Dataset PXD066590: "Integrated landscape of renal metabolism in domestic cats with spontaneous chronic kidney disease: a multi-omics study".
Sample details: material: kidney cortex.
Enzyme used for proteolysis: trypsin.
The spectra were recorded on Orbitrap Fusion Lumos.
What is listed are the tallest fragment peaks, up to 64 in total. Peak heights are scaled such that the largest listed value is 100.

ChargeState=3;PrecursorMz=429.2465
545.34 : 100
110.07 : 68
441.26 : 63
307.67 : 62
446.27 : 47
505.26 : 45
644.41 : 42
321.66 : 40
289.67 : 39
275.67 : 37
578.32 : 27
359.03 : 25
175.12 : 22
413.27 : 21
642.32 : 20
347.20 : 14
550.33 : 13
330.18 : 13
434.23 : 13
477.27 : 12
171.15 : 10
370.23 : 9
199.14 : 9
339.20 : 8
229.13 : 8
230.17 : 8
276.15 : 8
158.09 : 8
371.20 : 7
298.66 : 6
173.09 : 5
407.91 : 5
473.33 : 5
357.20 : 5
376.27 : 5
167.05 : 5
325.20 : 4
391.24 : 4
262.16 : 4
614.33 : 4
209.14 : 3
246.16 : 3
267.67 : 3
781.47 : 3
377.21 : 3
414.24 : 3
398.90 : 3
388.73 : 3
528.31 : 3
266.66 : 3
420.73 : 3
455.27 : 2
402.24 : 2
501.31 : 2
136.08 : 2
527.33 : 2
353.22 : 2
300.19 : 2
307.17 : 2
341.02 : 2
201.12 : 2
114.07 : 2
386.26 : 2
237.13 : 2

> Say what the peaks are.
- 110.07: imm. H
- 158.09: y1-NH3
- 171.15: int VV-CO
- 173.09: int TA
- 175.12: y1
- 199.14: int VV
- 201.12: int VT
- 209.14: int HV-CO
- 229.13: y2-NH3
- 230.17: whole tag
- 237.13: int HV
- 246.16: y2
- 300.19: int VVT
- 321.66: b4^2
- 330.18: y3-NH3
- 347.20: y3
- 370.23: b2-CH4SO
- 371.20: b5^2
- 377.21: b1
- 391.24: y7^2
- 407.91: prec-CH4SO^3
- 420.73: b6^2
- 434.23: b2
- 441.26: b3-CH4SO
- 446.27: y4
- 455.27: y9^2
- 477.27: a3
- 505.26: b3
- 527.33: y5-H2O
- 528.31: y5-NH3
- 545.34: y5
- 578.32: b4-CH4SO
- 614.33: a4
- 642.32: b4
- 644.41: y6
- 781.47: y7

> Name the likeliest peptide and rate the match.
[TMT6plex]-M[Oxidation]GAHVVVTAR (firm, 99%)

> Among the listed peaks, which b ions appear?
b1, b2, b3, b4, b5 and b6.

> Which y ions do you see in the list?
y1, y2, y3, y4, y5, y6, y7 and y9.

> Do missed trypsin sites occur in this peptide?
Zero.